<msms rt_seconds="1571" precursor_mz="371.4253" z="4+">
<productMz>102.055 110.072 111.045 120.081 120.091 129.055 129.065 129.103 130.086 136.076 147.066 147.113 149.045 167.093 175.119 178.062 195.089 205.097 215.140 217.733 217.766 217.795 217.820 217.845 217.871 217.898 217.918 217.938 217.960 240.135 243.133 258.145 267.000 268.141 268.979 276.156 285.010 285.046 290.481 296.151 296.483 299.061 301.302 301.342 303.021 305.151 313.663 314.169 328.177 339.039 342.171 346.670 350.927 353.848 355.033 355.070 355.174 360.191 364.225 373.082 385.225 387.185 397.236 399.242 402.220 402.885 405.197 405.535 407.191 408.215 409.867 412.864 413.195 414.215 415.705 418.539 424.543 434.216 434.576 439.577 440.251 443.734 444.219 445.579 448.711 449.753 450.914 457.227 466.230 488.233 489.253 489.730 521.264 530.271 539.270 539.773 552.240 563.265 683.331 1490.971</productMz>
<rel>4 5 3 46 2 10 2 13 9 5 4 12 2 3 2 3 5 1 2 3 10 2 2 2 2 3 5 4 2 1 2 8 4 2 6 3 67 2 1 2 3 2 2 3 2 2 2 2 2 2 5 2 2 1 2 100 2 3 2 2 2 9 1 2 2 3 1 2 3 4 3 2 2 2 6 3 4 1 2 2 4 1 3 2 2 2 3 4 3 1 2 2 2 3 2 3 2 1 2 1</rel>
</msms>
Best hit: FGHGRFQTM[Oxidation]EEK
Posterior probability: 99%
PTMs: oxidation on M9
Formula: C64H95N19O20S
Calculated mass: 1481.6721 Da
Mass error: -0.0 ppm
Share of listed intensity explained: 26%
Bonds covered: 6 of 11
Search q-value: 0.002
Protein match: Large ribosomal subunit protein uL3 (Rpl3, P27659)
Protein positions: 374-385
Taxon: Mus musculus
Neutral mass: 1481.672 Da
Stretches of unproven order: F1-G2, H3-Q7
What each peak is:
y1 147.113
y2 276.156
y3 405.197
y4 552.240
b2 205.097
b7++ 415.705
b8++ 466.230
y1-H2O 129.103
y1-NH3 130.086
y2-H2O 258.145
y3-H2O 387.185
y4-CH4SO 488.233
b7-NH3++ 407.191
b8-H2O++ 457.227
immonium E 102.055
immonium H 110.072
immonium F 120.081

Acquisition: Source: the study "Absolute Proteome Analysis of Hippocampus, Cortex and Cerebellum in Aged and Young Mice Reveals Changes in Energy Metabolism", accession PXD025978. Organism(s): Mus musculus. Conditions of this sample: strain: C57BL/10J; extract: SDS lysate, MED FASP LysC and trypsin digest. The protein sample was treated with trypsin for digestion. MS2 spectra: HCD, acquired on Q Exactive HF.